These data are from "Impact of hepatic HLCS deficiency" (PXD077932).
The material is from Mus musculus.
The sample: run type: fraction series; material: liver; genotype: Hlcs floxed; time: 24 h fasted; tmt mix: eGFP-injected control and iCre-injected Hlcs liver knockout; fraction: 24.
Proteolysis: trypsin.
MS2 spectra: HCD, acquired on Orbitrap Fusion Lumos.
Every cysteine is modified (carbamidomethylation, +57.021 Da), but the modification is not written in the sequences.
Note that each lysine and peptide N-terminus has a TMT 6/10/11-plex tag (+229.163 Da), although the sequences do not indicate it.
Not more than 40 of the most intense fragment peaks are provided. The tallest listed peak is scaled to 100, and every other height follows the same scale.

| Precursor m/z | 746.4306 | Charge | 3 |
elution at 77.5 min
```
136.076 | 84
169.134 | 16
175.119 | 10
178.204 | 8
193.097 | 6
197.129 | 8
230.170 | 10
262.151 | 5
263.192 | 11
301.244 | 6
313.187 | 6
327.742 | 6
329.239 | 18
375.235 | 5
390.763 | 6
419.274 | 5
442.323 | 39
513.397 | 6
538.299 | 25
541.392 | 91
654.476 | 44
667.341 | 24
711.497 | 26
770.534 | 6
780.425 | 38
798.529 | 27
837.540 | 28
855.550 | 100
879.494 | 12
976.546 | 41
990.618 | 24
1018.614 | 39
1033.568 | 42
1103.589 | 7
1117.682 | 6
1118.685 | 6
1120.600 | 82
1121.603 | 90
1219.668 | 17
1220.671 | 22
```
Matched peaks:
ion	m/z
y1 +R	175.119
y2 +S	262.151
y3 +L	375.235
y4 +Y	538.299
y5 +E	667.341
y6 +L	780.425
y7 +V	879.494
y8 +P	976.546
y9 +G	1033.568
y10 +S	1120.600
y11 +V	1219.668
b1 +V	329.239
b2 +L	442.323
b3 +V	541.392
b4 +L	654.476
b5 +G	711.497
b6 +S	798.529
b7 +G	855.550
b8 +Y	1018.614
b9 +V	1117.682
b7-H2O	837.540
a1	301.244
a3	513.397
a6	770.534
a8	990.618
internal-PV-CO	169.134
internal-PV	197.129
imm. Y	136.076
intact tag	230.170
b9 13C	1118.685
y10 13C	1121.603
y11 13C	1220.671
Sequence: VLVLGSGYVSGPVLEYLSR
Estimated confidence: 0.99
Mods: only the fixed ones | Precursor error: +1.3 ppm | Share of listed intensity explained: 95% | Cleavages seen: 18 of 18 | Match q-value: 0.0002 | Protein match: Alpha-aminoadipic semialdehyde synthase, mitochondrial (Aass, Q99K67) | Taxon: Mus musculus | Neutral mass: 2236.270 Da